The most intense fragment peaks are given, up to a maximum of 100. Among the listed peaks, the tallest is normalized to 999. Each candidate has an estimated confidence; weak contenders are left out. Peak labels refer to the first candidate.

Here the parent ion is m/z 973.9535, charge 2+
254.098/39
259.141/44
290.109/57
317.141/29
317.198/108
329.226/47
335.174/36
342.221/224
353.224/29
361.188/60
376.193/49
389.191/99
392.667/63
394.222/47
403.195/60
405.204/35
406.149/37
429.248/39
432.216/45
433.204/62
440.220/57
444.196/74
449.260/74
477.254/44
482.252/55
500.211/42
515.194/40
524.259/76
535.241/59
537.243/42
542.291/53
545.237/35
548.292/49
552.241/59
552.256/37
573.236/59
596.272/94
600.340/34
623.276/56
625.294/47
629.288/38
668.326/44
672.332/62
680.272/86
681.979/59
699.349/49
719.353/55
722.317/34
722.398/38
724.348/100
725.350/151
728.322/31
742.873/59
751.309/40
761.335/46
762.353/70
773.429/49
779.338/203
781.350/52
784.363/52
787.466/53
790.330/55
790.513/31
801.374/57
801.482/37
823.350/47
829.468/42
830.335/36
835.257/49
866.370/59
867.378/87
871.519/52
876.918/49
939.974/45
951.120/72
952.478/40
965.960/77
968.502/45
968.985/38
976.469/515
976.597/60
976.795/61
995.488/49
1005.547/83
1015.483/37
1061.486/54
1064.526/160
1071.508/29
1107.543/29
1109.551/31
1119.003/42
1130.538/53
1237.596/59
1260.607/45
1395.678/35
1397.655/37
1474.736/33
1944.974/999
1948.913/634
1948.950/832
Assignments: 779.338 = b8-18, 724.348 = y6, 389.191 = b4, 524.259 = a5, 866.370 = b9-18, 1237.596 = y11, 623.276 = b6, 376.193 = y3-17, 552.256 = b5, 1395.678 = y13
Interpretation: SAMVYASSSPIEPM(ox)SFAR
Confidence: probable
Close rivals: none found
Modifications: oxidation on M14; Elemental formula: C84H131N21O28S2; Precursor mass error: +0.5 ppm; Explained intensity: 9%; Protein match: Uncharacterized protein (CCNA_01025, A0A0H3C5A8); Taxon: Caulobacter vibrioides; Precursor neutral mass: 1945.892 Da; Stretches of unproven order: S1-V4, S8-E12, P13-R18

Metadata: Material from Caulobacter vibrioides NA1000 was analysed. Recorded for this sample: strain: NA1000; material: whole cells. Protein digestion was performed with trypsin. Data were collected on timsTOF Pro.